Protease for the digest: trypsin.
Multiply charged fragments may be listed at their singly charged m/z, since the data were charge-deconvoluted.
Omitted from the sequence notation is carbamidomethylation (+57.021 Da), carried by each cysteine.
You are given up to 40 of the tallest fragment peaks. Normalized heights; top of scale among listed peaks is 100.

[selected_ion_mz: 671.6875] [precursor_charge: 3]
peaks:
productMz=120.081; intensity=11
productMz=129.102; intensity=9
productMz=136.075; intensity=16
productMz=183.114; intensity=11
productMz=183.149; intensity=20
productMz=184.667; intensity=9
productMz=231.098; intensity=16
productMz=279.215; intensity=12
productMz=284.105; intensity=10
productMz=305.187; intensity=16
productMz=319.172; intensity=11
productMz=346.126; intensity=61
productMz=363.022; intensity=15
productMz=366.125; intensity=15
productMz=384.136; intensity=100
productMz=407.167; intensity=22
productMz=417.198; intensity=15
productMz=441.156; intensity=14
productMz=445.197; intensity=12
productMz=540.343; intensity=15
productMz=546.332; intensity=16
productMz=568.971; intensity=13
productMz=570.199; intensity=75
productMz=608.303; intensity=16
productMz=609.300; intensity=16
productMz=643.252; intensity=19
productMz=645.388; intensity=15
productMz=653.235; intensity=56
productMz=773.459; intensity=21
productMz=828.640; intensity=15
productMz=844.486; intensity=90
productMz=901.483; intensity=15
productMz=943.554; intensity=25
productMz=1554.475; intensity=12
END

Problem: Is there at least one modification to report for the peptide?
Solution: Modifications to report: none.

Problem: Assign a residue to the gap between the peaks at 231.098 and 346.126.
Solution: The observed gap, 115.028, agrees with the residue mass of aspartate (D), 115.027.

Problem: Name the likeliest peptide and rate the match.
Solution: TEDVPLGEQTVAQVLQSAK [firm, 99%]

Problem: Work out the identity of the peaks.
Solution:
305.19	y3
546.33	y5
645.39	y6
773.46	y7
844.49	y8
943.55	y9
231.10	b2
346.13	b3
445.20	b4
129.10	y1-H2O
417.20	a4

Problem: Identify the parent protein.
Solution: Coatomer subunit zeta (LOC118279950, A0A9R0F2N9, Spodoptera frugiperda), residues 156 to 174 (other genes whose proteins hold it: 1).